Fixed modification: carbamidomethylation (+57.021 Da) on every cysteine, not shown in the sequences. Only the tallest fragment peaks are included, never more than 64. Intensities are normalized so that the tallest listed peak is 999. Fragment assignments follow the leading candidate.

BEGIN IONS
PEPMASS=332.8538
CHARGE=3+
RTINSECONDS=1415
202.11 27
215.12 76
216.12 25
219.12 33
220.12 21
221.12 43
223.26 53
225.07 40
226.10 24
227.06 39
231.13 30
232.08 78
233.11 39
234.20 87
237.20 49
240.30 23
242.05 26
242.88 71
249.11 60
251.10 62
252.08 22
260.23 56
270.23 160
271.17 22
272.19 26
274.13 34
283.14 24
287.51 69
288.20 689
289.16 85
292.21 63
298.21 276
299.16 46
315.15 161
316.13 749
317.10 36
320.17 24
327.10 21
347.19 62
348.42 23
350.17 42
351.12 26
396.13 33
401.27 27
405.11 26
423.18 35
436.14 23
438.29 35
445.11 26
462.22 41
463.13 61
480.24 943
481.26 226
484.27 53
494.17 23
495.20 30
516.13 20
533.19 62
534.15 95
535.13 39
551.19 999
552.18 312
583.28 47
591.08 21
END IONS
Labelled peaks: 234.20 -> y2+, 347.19 -> y3+, 484.27 -> y4+, 583.28 -> y5+
Putative peptide: QDGLVHISK [probable]
Theoretical neutral mass: 995.5400 Da
Error: -0.4 ppm
Taxon: Bacillus subtilis

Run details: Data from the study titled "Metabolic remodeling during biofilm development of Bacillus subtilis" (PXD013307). Sample organism: Bacillus subtilis subsp. subtilis NCIB 3610 = ATCC 6051 = DSM 10. Recorded for this sample: strain: NCIB 3610; material: pellicle biofilm cells; time: 28 h. Digested with trypsin. The spectra were recorded with HCD fragmentation. Fragment tolerance: 0.5 m/z.